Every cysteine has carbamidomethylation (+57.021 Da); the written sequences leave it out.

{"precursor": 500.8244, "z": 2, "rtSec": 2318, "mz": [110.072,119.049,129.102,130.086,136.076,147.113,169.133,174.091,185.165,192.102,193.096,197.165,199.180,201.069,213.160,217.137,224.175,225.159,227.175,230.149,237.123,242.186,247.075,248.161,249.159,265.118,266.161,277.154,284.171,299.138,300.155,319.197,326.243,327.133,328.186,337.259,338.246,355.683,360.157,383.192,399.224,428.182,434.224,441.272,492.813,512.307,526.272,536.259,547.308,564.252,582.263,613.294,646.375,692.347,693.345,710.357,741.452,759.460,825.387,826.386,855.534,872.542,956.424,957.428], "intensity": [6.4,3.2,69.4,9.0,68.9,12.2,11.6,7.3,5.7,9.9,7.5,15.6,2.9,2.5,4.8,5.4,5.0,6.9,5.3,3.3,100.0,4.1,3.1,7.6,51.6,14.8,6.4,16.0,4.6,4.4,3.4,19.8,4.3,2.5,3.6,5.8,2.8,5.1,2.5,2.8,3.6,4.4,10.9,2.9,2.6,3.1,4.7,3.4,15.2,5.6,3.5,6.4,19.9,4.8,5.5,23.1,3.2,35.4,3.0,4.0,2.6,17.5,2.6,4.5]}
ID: KLLVLDATK
Conf.: secure
PTMs: none
Error: +1.4 ppm
Measured neutral mass: 999.634 Da
Order not shown by the fragments: none
Ion assignments: 129.10 = y1-H2O+ | 130.09 = y1-NH3+ | 147.11 = y1+ | 224.18 = b2-H2O+ | 225.16 = b2-NH3+ | 230.15 = y2-H2O+ | 242.19 = b2+ | 248.16 = y2+ | 300.16 = int LDA | 319.20 = y3+ | 326.24 = int LLV | 328.19 = int VLD | 337.26 = b3-H2O+ | 338.25 = b3-NH3+ | 399.22 = int VLDA | 434.22 = y4+ | 441.27 = int LVLD | 547.31 = y5+ | 646.38 = y6+ | 741.45 = y7-H2O+ | 759.46 = y7+ | 872.54 = y8+
Probably mixed in: TYYLMDPSGNAHK (3+, m/z 499.57): 265.12 = b2+ | 284.17 = y2+ | 428.18 = b3+ | 526.27 = y5+ | 710.36 = y7+ | 825.39 = y8+ | 956.42 = y9+

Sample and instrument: Species: Homo sapiens. MS2 fragmentation method: HCD.